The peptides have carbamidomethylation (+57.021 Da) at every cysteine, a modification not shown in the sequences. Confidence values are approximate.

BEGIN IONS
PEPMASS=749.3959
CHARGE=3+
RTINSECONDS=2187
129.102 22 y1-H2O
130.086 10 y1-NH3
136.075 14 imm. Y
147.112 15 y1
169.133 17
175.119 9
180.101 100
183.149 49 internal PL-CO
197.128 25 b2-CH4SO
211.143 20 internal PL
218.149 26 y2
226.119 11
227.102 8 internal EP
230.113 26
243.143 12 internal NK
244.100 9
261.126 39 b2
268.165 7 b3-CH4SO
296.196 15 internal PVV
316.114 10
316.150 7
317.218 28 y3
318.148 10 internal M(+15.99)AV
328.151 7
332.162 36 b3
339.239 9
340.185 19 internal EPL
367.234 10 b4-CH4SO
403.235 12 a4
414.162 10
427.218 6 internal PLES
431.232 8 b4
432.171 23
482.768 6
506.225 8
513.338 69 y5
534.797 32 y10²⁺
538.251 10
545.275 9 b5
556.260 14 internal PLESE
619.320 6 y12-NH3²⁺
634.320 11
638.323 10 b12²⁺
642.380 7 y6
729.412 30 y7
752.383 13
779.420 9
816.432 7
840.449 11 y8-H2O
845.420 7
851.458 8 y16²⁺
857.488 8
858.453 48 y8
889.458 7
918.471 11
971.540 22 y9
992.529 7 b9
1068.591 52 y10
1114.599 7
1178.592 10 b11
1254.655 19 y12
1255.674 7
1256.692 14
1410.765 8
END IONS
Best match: IM(+15.99)AVNKYGVGEPLESEPVVAK
Probability: 99%
Runners-up: none close
Formula: C100H164N24O32S | Precursor error: -0.2 ppm | Bond coverage: 14 of 20 | Protein: Titin (TTN, Q8WZ42) | Protein's organism: Homo sapiens | Neutral mass: 2245.166 Da | Residues whose order the peaks leave open: I1-M2, K6-V9, G10-E11, P17-V18

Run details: Origin (species): Homo sapiens. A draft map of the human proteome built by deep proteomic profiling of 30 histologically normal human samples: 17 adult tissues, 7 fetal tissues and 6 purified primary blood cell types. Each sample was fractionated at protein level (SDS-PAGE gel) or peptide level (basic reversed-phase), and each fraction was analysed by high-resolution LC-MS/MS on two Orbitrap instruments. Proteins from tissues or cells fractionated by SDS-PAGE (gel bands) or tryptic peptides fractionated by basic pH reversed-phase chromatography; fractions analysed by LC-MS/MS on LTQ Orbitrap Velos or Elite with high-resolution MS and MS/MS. Recorded for this sample: clinical group: histologically normal; time: fetal; material: heart; extract: basic reversed-phase peptide fractionation; method: basic reversed-phase fractionation, LTQ Orbitrap Elite; fraction: 04. The sample was digested using trypsin. Fragmentation method: HCD.